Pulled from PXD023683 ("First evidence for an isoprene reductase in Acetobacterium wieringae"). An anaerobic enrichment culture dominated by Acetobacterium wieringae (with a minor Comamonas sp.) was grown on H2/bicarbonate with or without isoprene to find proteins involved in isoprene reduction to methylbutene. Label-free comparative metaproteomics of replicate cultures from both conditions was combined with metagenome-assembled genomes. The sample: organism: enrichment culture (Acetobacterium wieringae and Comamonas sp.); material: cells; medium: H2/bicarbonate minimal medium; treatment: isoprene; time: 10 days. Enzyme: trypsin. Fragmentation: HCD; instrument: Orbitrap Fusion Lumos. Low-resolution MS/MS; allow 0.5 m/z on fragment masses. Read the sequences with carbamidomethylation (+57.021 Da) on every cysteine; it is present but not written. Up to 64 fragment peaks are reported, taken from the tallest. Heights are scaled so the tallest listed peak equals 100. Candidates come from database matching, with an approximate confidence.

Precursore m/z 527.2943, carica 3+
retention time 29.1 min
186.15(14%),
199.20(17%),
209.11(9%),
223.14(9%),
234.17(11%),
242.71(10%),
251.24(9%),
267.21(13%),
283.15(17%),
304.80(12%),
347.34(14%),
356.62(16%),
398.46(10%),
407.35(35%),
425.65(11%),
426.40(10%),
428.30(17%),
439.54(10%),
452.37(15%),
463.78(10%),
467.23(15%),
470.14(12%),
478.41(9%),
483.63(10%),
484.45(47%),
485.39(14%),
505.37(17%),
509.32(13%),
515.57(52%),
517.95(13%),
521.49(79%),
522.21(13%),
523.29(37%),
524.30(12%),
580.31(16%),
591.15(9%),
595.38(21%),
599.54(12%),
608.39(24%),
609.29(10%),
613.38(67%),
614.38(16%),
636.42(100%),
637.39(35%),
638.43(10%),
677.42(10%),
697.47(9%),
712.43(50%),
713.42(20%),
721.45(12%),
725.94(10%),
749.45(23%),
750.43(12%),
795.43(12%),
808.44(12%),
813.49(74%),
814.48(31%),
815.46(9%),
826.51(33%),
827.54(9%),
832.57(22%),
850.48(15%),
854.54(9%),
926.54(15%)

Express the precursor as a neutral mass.
1578.861 Da, found by subtracting 1.00728 from the m/z and multiplying the difference by 3.

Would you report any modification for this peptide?
Negative.

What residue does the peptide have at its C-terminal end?
Lysine, K.

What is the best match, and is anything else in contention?
EPGKEILTVEHLSK, probability 99%

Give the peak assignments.
199.20: a2
209.11: b2-18
234.17: y2
347.34: y3
407.35: y7^2
463.78: y8^2
484.45: y4 or b9^2
521.49: p-18^3
523.29: b5-18
524.30: b5-18 M+1
595.38: y5-18
613.38: y5
614.38: y5 M+1
636.42: b6-18
637.39: b6-18 M+1
677.42: y12^2
712.43: y6
713.42: y6 M+1
725.94: y13^2
813.49: y7
814.48: y7 M+1
926.54: y8

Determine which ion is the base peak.
The signal at m/z 636.42 corresponds to b6-18, namely the first 6 residues (EPGKEI), charge 1+ after loss of water.